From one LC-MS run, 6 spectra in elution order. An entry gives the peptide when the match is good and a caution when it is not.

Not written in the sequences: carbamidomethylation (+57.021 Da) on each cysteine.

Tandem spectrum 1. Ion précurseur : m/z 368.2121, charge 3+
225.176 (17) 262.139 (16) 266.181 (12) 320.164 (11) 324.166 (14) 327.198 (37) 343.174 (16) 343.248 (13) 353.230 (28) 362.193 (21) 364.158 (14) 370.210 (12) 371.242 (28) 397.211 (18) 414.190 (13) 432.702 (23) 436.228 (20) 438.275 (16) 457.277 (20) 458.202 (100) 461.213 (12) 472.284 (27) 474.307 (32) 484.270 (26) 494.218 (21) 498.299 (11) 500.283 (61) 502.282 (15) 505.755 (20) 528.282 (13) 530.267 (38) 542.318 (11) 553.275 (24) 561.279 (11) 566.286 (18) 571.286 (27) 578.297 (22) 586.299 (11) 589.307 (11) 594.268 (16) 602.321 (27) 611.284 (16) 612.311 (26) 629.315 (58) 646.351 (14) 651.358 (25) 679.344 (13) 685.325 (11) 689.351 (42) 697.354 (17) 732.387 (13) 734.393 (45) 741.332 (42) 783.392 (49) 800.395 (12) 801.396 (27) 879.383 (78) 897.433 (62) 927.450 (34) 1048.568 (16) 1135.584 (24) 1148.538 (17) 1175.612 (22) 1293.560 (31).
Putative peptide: RLTEEQAKK (0.80)
What each peak is:
225.176 (17)(unassigned) 262.139 (16)(unassigned) 266.181 (12)(unassigned) 320.164 (11)(unassigned) 324.166 (14)(unassigned) 327.198 (37)(unassigned) 343.174 (16)(unassigned) 343.248 (13)(a3) 353.230 (28)(b3-H2O) 362.193 (21)(unassigned) 364.158 (14)(unassigned) 370.210 (12)(unassigned) 371.242 (28)(b3) 397.211 (18)(unassigned) 414.190 (13)(unassigned) 432.702 (23)(unassigned) 436.228 (20)(unassigned) 438.275 (16)(unassigned) 457.277 (20)(y4-NH3) 458.202 (100)(unassigned) 461.213 (12)(unassigned) 472.284 (27)(unassigned) 474.307 (32)(y4) 484.270 (26)(unassigned) 494.218 (21)(unassigned) 498.299 (11)(unassigned) 500.283 (61)(b4) 502.282 (15)(unassigned) 505.755 (20)(unassigned) 528.282 (13)(unassigned) 530.267 (38)(unassigned) 542.318 (11)(unassigned) 553.275 (24)(unassigned) 561.279 (11)(unassigned) 566.286 (18)(unassigned) 571.286 (27)(unassigned) 578.297 (22)(unassigned) 586.299 (11)(unassigned) 589.307 (11)(unassigned) 594.268 (16)(unassigned) 602.321 (27)(unassigned) 611.284 (16)(unassigned) 612.311 (26)(b5-NH3) 629.315 (58)(b5) 646.351 (14)(unassigned) 651.358 (25)(unassigned) 679.344 (13)(unassigned) 685.325 (11)(unassigned) 689.351 (42)(unassigned) 697.354 (17)(unassigned) 732.387 (13)(y6) 734.393 (45)(unassigned) 741.332 (42)(unassigned) 783.392 (49)(unassigned) 800.395 (12)(unassigned) 801.396 (27)(unassigned) 879.383 (78)(unassigned) 897.433 (62)(unassigned) 927.450 (34)(unassigned) 1048.568 (16)(unassigned) 1135.584 (24)(unassigned) 1148.538 (17)(unassigned) 1175.612 (22)(unassigned) 1293.560 (31)(unassigned).

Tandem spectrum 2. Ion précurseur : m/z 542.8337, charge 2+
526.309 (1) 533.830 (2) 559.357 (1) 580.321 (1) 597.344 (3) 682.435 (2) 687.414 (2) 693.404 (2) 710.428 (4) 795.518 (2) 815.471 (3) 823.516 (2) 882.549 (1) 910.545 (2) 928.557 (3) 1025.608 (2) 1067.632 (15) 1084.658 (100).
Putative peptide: RLQQALLSR (0.99)
What each peak is:
526.309 (1)(b4) 533.830 (2)(precursor-H2O 2+) 559.357 (1)(y5) 580.321 (1)(b5-NH3) 597.344 (3)(b5) 682.435 (2)(a6) 687.414 (2)(y6) 693.404 (2)(b6-NH3) 710.428 (4)(b6) 795.518 (2)(a7) 815.471 (3)(y7) 823.516 (2)(b7) 882.549 (1)(a8) 910.545 (2)(b8) 928.557 (3)(y8) 1025.608 (2)(unassigned) 1067.632 (15)(unassigned) 1084.658 (100)(precursor).

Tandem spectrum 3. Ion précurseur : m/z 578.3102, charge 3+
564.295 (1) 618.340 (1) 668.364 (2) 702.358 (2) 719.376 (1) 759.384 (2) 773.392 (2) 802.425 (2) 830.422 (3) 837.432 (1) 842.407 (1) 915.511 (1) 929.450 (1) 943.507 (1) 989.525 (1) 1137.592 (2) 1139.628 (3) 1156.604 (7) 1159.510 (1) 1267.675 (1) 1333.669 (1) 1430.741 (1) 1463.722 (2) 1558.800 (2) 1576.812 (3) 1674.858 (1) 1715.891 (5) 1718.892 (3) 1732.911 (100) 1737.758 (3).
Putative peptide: RIEISCALATEASRR (0.90)
What each peak is:
564.295 (1)(unassigned) 618.340 (1)(y5) 668.364 (2)(unassigned) 702.358 (2)(y6-NH3) 719.376 (1)(y6) 759.384 (2)(b6) 773.392 (2)(y7-NH3) 802.425 (2)(a7) 830.422 (3)(b7) 837.432 (1)(unassigned) 842.407 (1)(unassigned) 915.511 (1)(a8) 929.450 (1)(unassigned) 943.507 (1)(b8) 989.525 (1)(unassigned) 1137.592 (2)(unassigned) 1139.628 (3)(unassigned) 1156.604 (7)(unassigned) 1159.510 (1)(unassigned) 1267.675 (1)(unassigned) 1333.669 (1)(unassigned) 1430.741 (1)(unassigned) 1463.722 (2)(y13) 1558.800 (2)(b14) 1576.812 (3)(y14) 1674.858 (1)(unassigned) 1715.891 (5)(unassigned) 1718.892 (3)(unassigned) 1732.911 (100)(precursor) 1737.758 (3)(unassigned).

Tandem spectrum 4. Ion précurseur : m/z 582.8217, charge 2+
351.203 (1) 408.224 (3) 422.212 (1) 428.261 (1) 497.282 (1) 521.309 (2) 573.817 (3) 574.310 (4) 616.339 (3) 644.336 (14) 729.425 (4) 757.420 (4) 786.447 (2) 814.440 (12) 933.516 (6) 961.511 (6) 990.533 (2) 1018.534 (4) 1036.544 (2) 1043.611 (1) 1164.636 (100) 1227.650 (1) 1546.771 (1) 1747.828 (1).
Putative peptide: RASLSEIGFGK (0.99)
What each peak is:
351.203 (1)(y3) 408.224 (3)(y4) 422.212 (1)(unassigned) 428.261 (1)(b4) 497.282 (1)(b5-H2O) 521.309 (2)(y5) 573.817 (3)(precursor-H2O 2+) 574.310 (4)(precursor-NH3 2+) 616.339 (3)(a6) 644.336 (14)(b6) 729.425 (4)(a7) 757.420 (4)(b7) 786.447 (2)(a8) 814.440 (12)(b8) 933.516 (6)(a9) 961.511 (6)(b9) 990.533 (2)(y10-H2O) 1018.534 (4)(b10) 1036.544 (2)(unassigned) 1043.611 (1)(unassigned) 1164.636 (100)(precursor) 1227.650 (1)(unassigned) 1546.771 (1)(unassigned) 1747.828 (1)(unassigned).

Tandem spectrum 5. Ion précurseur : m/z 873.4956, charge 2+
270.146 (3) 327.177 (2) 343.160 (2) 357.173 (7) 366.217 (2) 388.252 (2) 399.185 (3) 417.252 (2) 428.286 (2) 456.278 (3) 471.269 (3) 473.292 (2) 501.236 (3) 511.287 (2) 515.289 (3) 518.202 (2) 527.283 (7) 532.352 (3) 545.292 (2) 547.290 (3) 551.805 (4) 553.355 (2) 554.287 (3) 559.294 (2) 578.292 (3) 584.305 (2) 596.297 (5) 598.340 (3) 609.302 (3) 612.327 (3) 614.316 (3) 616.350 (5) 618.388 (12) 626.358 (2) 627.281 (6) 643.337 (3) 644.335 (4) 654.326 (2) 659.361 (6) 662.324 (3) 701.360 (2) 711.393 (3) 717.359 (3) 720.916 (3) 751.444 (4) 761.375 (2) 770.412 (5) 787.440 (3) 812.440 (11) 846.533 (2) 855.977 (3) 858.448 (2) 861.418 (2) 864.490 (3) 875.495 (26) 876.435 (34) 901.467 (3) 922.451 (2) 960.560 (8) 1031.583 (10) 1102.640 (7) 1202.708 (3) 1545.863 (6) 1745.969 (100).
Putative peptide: TVSSLGVAADGVAPVFKK (0.90)
What each peak is:
270.146 (3)(b3-H2O) 327.177 (2)(unassigned) 343.160 (2)(unassigned) 357.173 (7)(b4-H2O) 366.217 (2)(unassigned) 388.252 (2)(unassigned) 399.185 (3)(unassigned) 417.252 (2)(unassigned) 428.286 (2)(unassigned) 456.278 (3)(unassigned) 471.269 (3)(unassigned) 473.292 (2)(unassigned) 501.236 (3)(unassigned) 511.287 (2)(unassigned) 515.289 (3)(unassigned) 518.202 (2)(unassigned) 527.283 (7)(b6-H2O) 532.352 (3)(unassigned) 545.292 (2)(b6) 547.290 (3)(unassigned) 551.805 (4)(unassigned) 553.355 (2)(unassigned) 554.287 (3)(unassigned) 559.294 (2)(unassigned) 578.292 (3)(unassigned) 584.305 (2)(unassigned) 596.297 (5)(unassigned) 598.340 (3)(unassigned) 609.302 (3)(unassigned) 612.327 (3)(unassigned) 614.316 (3)(unassigned) 616.350 (5)(unassigned) 618.388 (12)(y5) 626.358 (2)(b7-H2O) 627.281 (6)(unassigned) 643.337 (3)(unassigned) 644.335 (4)(unassigned) 654.326 (2)(unassigned) 659.361 (6)(unassigned) 662.324 (3)(unassigned) 701.360 (2)(unassigned) 711.393 (3)(unassigned) 717.359 (3)(unassigned) 720.916 (3)(y15-H2O 2+) 751.444 (4)(unassigned) 761.375 (2)(unassigned) 770.412 (5)(unassigned) 787.440 (3)(unassigned) 812.440 (11)(unassigned) 846.533 (2)(unassigned) 855.977 (3)(unassigned) 858.448 (2)(unassigned) 861.418 (2)(unassigned) 864.490 (3)(precursor-H2O 2+) 875.495 (26)(unassigned) 876.435 (34)(unassigned) 901.467 (3)(b10) 922.451 (2)(unassigned) 960.560 (8)(y9) 1031.583 (10)(y10) 1102.640 (7)(y11) 1202.708 (3)(unassigned) 1545.863 (6)(y16) 1745.969 (100)(precursor).

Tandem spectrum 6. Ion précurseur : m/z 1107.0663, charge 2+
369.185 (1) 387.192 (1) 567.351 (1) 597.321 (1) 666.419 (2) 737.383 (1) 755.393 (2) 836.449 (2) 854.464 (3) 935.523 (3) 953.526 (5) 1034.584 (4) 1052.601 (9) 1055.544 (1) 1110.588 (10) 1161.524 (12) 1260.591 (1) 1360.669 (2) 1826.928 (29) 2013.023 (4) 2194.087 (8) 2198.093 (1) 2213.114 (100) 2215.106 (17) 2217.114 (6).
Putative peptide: EASVPLGTVVVPGDSDLELCR (0.90)
What each peak is:
369.185 (1)(unassigned) 387.192 (1)(b4) 567.351 (1)(int PLGTVV) 597.321 (1)(b6) 666.419 (2)(unassigned) 737.383 (1)(b8-H2O) 755.393 (2)(b8) 836.449 (2)(b9-H2O) 854.464 (3)(b9) 935.523 (3)(b10-H2O) 953.526 (5)(b10) 1034.584 (4)(b11-H2O) 1052.601 (9)(b11) 1055.544 (1)(unassigned) 1110.588 (10)(unassigned) 1161.524 (12)(y10) 1260.591 (1)(y11) 1360.669 (2)(unassigned) 1826.928 (29)(y17) 2013.023 (4)(y19) 2194.087 (8)(unassigned) 2198.093 (1)(unassigned) 2213.114 (100)(precursor) 2215.106 (17)(unassigned) 2217.114 (6)(unassigned).

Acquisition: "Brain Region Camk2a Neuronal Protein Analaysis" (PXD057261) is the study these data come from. Sample species: Mus musculus. Experimental condition: extract: BONCAT-labelled protein enrichment (DBCO beads). Proteins were digested with trypsin. Spectra were acquired on timsTOF Pro.